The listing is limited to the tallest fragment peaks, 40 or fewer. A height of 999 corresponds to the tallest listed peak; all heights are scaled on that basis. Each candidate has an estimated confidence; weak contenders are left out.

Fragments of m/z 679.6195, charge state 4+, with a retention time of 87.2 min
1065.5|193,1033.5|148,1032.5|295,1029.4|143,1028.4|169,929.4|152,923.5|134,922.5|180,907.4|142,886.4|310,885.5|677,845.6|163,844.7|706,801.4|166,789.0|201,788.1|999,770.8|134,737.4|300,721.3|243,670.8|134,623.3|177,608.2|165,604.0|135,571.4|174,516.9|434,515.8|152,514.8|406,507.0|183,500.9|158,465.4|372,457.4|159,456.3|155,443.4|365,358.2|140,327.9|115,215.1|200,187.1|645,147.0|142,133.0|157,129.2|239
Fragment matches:
y1 147.0
y12^2+ 623.3
y14^2+ 737.4
y15^2+ 788.1
y16^2+ 844.7
b7 801.4
b8 929.4
b8^2+ 465.4
b9 1028.4
b9^2+ 514.8
b10^2+ 571.4
y1-H2O 129.2
Top candidate: KTAHSFEQVLTDITDAIKLDSGVVK - 0.90
Modified residues: none; Chemical formula: C120H199N31O40; Theoretical neutral mass: 2714.4491 Da; Mass error: -0.1 ppm; Share of listed intensity explained: 39%; Bonds covered: 7 of 24; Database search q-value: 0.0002; Source protein: Serine/threonine-protein kinase DCLK1 (Dclk1, Q9JLM8); Organism: Mus musculus; Measured neutral mass: 2714.449 Da; Residues whose order the peaks leave open: K1-E7, D12-I13, T14-V24

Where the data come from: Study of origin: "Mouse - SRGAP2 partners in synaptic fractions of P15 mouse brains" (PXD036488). Biological source: Mus musculus. Recorded for this sample: strain: Swiss; material: brain synaptic membrane fraction; time: postnatal day 15; extract: co-immunoprecipitation, on-bead tryptic digest. Digested with trypsin. Data were collected with HCD fragmentation on Orbitrap Fusion. MS2 resolution: low (0.5 m/z tolerance).